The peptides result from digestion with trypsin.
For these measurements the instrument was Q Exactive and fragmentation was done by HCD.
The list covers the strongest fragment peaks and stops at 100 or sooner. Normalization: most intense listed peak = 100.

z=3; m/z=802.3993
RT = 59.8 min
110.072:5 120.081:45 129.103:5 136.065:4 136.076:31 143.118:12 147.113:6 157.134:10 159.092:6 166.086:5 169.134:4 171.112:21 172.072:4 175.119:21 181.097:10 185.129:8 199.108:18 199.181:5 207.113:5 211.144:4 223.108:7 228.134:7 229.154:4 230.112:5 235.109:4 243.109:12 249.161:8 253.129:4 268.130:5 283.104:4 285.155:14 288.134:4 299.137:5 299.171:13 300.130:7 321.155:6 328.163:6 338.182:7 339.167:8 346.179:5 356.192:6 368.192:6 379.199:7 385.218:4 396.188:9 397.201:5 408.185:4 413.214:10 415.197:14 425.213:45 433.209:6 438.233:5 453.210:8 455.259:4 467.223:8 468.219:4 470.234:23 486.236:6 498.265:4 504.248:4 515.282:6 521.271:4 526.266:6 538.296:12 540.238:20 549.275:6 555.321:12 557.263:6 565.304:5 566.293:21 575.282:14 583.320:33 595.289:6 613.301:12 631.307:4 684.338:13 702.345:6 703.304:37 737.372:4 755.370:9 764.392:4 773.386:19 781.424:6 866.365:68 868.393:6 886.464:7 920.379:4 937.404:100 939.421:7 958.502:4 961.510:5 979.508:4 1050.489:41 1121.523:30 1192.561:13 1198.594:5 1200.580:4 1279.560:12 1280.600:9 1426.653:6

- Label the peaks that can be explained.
  - imm F, 120.08
- imm Y, 136.08
- a2, 143.12
- int. AI-CO, 157.13
- b2, 171.11
- int. NG, 172.07
- y1, 175.12
- int. PT-H2O, 181.10
- int. AI, 185.13
- int. PT, 199.11
- int. FS-CO, 207.11
- int. IP, 211.14
- int. VQ, 228.13
- int. SAA, 230.11
- int. FS, 235.11
- int. QN, 243.11
- int. NGI, 285.16
- b3, 299.17
- int. QNG, 300.13
- y2-NH3, 321.16
- y2, 338.18
- a4, 385.22
- b4-NH3, 396.19
- y3-NH3, 408.19
- b4, 413.21
- y3, 425.21
- int. PTFS, 433.21
- b5-NH3, 453.21
- b5, 470.23
- y4, 540.24
- a6, 555.32
- b6-H2O, 565.30
- b6-NH3, 566.29
- int. PTFSAA, 575.28
- b6, 583.32
- int. PTPTFS, 631.31
- y5, 703.30
- b8-NH3, 764.39
- b8, 781.42
- y6, 866.37
- y7-NH3, 920.38
- y7, 937.40
- b10-H2O, 961.51
- y8, 1050.49
- y9, 1121.52
- y10, 1192.56
- y12, 1426.65

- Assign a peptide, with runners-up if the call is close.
  AVQNGIPTPTFSAAIAYYDSYR
P(correct): 99%

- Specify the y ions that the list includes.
  y1, y2, y3, y4, y5, y6, y7, y8, y9, y10 and y12.

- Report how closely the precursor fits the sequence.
  The calculated m/z is 802.3973, so the error is +2.6 ppm.